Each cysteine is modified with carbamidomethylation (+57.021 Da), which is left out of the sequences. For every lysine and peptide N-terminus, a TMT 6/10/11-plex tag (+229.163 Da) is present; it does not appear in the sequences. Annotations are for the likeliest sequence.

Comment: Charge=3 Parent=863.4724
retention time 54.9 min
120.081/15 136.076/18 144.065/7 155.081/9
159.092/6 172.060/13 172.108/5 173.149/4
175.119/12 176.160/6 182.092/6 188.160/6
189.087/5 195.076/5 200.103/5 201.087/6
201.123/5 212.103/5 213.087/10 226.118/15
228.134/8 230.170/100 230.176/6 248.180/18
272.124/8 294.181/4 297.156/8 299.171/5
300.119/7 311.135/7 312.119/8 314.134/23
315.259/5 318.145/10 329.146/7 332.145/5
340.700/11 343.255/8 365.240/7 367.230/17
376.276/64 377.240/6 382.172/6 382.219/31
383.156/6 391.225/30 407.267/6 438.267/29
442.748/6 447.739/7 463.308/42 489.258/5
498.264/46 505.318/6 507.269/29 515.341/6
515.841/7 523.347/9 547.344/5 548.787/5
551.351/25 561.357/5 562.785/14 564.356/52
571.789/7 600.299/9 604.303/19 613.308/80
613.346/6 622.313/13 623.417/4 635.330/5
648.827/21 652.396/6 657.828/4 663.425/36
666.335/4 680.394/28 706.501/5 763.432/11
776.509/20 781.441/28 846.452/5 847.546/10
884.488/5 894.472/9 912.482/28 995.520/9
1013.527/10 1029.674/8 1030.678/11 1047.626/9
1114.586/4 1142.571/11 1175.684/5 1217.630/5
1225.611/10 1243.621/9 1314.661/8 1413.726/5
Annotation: 376.28 [y1] | 463.31 [y2] | 564.36 [y3] | 663.43 [y4] | 776.51 [y5] | 847.55 [y6] | 1047.63 [y8] | 1175.68 [y9] | 367.23 [b1] | 438.27 [b2] | 551.35 [b3] | 680.39 [b4] | 340.70 [b4++] | 781.44 [b5] | 391.23 [b5++] | 912.48 [b6] | 1013.53 [b7] | 507.27 [b7++] | 1142.57 [b8] | 571.79 [b8++] | 1243.62 [b9] | 622.31 [b9++] | 1314.66 [b10] | 657.83 [b10++] | 1413.73 [b11] | 763.43 [b5-H2O] | 382.22 [b5-H2O++] | 894.47 [b6-H2O] | 447.74 [b6-H2O++] | 995.52 [b7-H2O] | 498.26 [b7-H2O++] | 562.79 [b8-H2O++] | 1225.61 [b9-H2O] | 613.31 [b9-H2O++] | 648.83 [b10-H2O++] | 652.40 [a4] | 884.49 [a6] | 172.11 [int QA-CO] | 189.09 [int TS] | 200.10 [int QA] | 201.09 [int AE] | 201.12 [int VT] | 228.13 [int VQ] | 272.12 [int AEA] | 299.17 [int AVQ] | 311.14 [int QAE-H2O] | 314.13 [int TET-H2O] | 329.15 [int QAE] | 332.15 [int TET] | 230.17 [intact tag]
Peptide: HAIETMTETAVQAEALVTSK 99%
Intensity explained: 72%
Cleavages seen: 18 of 19
From protein: Cordon-bleu WH2 repeat protein-like 1 (Cobll1, A0ABK0LX00)
Precursor neutral mass: 2587.395 Da

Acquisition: The sample was prepared from Rattus norvegicus. Conditions of this sample: material: whole brain. Digestion protease: trypsin. Instrument and fragmentation method: Orbitrap Fusion, HCD.